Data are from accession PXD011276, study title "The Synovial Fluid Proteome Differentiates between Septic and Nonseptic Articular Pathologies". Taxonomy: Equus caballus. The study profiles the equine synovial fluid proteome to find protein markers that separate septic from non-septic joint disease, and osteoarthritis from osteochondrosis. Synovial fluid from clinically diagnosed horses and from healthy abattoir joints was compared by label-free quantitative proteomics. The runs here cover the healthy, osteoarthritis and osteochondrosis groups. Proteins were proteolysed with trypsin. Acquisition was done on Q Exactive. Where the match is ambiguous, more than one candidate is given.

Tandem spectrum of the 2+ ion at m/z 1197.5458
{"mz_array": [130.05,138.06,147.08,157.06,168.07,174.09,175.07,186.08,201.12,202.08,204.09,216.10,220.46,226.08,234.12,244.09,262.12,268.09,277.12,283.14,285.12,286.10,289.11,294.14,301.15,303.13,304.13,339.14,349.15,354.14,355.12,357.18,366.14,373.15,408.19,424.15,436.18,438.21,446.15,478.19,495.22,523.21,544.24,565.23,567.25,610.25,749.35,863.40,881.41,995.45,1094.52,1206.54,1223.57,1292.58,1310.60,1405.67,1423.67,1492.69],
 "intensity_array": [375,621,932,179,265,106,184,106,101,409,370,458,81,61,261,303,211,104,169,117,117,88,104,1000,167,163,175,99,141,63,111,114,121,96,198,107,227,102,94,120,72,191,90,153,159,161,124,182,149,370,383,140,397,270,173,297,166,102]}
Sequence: NSVNELSHNVESISQSSSSNFQ
Confidence: secure
Elemental formula: C97H152N30O41
Calculated mass: 2393.0731 Da
Share of listed intensity explained: 76%
Bonds covered: 14 of 21
Protein match: Fibrinogen beta chain (FGB, F6PH38)
Protein's organism: Equus caballus
Fragment matches:
mz,ion
130.05,y1-NH3
147.08,y1
157.06,internal-SS-H2O
174.09,a2
175.07,internal-SS
201.12,internal-LS
202.08,b2
216.10,internal-SQ
226.08,internal-NE-H2O
234.12,internal-NF-CO
244.09,internal-NE
262.12,internal-NF
277.12,y2-NH3
283.14,b3-H2O
285.12,internal-SQS-H2O
289.11,internal-SSN
294.14,y2
301.15,b3
303.13,internal-SQS
339.14,internal-SHN
349.15,internal-SNF
357.18,internal-NEL
408.19,y3
436.18,internal-SSNF
438.21,internal-SHNV
478.19,y4-NH3
495.22,y4
544.24,b5
565.23,y5-NH3
863.40,b16^2
881.41,b8
995.45,b9
1094.52,b10
1206.54,b11-NH3
1223.57,b11
1292.58,b12-H2O
1310.60,b12
1405.67,b13-H2O
1423.67,b13
1492.69,b14-H2O